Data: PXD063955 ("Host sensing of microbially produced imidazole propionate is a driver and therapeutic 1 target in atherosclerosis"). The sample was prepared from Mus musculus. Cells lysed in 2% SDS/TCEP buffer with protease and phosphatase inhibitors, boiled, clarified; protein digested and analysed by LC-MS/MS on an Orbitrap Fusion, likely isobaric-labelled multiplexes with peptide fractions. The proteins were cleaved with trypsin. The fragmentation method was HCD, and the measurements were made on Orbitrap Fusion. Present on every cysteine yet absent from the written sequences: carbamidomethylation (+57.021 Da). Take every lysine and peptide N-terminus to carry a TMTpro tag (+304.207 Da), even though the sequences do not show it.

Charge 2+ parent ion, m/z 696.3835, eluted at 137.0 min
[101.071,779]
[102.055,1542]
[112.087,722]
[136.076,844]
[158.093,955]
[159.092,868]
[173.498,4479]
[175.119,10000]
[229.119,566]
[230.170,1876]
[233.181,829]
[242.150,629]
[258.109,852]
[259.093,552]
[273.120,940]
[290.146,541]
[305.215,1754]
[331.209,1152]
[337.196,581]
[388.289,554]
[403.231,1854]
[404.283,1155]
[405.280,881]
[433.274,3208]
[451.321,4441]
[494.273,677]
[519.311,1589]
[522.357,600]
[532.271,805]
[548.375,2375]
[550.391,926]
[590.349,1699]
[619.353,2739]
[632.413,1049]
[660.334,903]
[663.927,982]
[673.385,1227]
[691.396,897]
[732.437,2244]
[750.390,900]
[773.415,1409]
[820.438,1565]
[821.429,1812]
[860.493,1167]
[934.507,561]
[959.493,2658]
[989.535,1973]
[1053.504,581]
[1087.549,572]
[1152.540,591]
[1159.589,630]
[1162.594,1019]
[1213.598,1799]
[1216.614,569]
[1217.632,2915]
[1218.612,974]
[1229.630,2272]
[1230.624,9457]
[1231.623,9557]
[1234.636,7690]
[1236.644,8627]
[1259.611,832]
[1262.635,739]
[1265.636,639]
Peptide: QWLQEIDR 0.99
Modified residues: only the fixed ones; Chemical formula: C56[13C]7H99N15[15N]2O18; Error: -0.4 ppm; Order not fixed by the main ion series: none
Peak assignments:
- 175.119: y1
- 433.274: b1
- 619.353: b2
- 959.493: y7
- 732.437: b3
- 989.535: b5
- 403.231: y3
- 305.215: cleaved tag
- 102.055: immonium E
- 773.415: y6
- 860.493: b4
- 158.093: y1-NH3
- 273.120: y2-NH3
- 660.334: y5
- 405.280: a1
- 159.092: immonium W
- 532.271: y4
- 101.071: immonium Q
- 112.087: immonium R-NH3
- 290.146: y2